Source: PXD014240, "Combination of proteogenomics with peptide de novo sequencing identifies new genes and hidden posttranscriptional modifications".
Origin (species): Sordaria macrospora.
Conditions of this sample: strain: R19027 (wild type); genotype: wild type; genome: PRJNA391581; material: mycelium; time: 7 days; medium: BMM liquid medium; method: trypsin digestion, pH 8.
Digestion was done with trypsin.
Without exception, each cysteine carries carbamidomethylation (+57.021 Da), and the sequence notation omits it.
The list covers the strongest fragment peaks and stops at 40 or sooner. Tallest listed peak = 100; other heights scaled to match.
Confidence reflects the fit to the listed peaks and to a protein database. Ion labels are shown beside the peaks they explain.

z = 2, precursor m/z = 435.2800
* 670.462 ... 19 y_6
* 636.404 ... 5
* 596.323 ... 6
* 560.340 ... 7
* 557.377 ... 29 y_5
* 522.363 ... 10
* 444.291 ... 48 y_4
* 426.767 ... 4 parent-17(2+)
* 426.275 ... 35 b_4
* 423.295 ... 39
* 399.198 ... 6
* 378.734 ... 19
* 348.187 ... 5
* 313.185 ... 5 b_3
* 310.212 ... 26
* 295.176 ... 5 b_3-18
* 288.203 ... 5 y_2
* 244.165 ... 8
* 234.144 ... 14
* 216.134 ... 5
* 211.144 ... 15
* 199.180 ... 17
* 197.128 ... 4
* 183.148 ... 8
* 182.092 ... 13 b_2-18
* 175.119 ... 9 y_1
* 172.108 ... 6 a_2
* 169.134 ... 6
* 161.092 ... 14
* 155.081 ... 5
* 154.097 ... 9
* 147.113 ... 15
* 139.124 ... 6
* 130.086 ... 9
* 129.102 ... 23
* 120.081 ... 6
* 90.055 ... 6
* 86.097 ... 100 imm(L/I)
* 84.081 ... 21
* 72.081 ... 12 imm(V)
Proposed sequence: QALLGVLR
Est. probability: 0.90
Mods: none | Formula: C39H72N12O10 | Calculated monoisotopic mass: 868.5494 Da | Precursor error: -4.6 ppm | Explained intensity: 48% | Protein: SEC7 domain-containing protein (SMACR_09048, A0A8S8ZE57) | Precursor neutral mass: 868.545 Da | Order not fixed by the main ion series: Q1-A2, G5-V6